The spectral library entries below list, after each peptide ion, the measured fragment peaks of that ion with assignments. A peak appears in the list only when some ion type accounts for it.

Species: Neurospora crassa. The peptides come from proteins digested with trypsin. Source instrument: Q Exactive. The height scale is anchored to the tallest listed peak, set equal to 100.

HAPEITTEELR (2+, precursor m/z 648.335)
mz=102.055 int=4 [imm(E)]
mz=110.072 int=77 [imm(H)]
mz=141.102 int=4 [AP-CO internal]
mz=169.097 int=3 [AP internal]
mz=175.119 int=31 [y1]
mz=181.109 int=64 [a2]
mz=199.107 int=4 [PE-CO internal]
mz=209.104 int=100 [b2]
mz=215.138 int=4 [IT internal]
mz=227.102 int=14 [PE internal]
mz=288.203 int=11 [y2]
mz=748.378 int=11 [y6]
mz=861.467 int=13 [y7]
mz=990.511 int=4 [y8]
mz=1087.565 int=74 [y9]
Confidence: 99%

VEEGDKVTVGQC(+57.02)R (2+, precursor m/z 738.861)
mz=102.056 int=8 [imm(E)]
mz=133.044 int=4 [imm(C(cam))]
mz=158.093 int=2 [y1-NH3]
mz=175.119 int=13 [y1]
mz=201.124 int=36 [a2]
mz=229.119 int=36 [b2]
mz=241.082 int=5 [EE-H2O internal]
mz=259.093 int=9 [EE internal]
mz=284.088 int=4 [EGD-H2O internal]
mz=302.097 int=4 [EGD internal]
mz=318.124 int=4 [y2-NH3]
mz=335.148 int=4 [y2]
mz=463.210 int=4 [y3]
mz=474.262 int=7 [y8 2+]
mz=503.201 int=4 [y4-NH3]
mz=520.230 int=39 [y4]
mz=530.208 int=5 [b5]
mz=560.278 int=2 [y10 2+]
mz=615.795 int=2 [y11-H2O 2+]
mz=619.300 int=25 [y5]
mz=624.805 int=3 [y11 2+]
mz=625.303 int=3 [y11 2+ isotope]
mz=640.292 int=4 [b6-H2O]
mz=658.299 int=4 [b6]
mz=680.317 int=9 [y12-H2O 2+]
mz=689.316 int=9 [y12 2+]
mz=720.347 int=100 [y6]
mz=730.359 int=3 [precursor-NH3 2+]
mz=757.372 int=10 [b7]
mz=819.414 int=54 [y7]
mz=947.508 int=22 [y8]
mz=1062.523 int=5 [y9]
mz=1119.561 int=14 [y10]
mz=1231.590 int=2 [y11-NH3]
mz=1248.576 int=10 [y11]
Confidence: 99%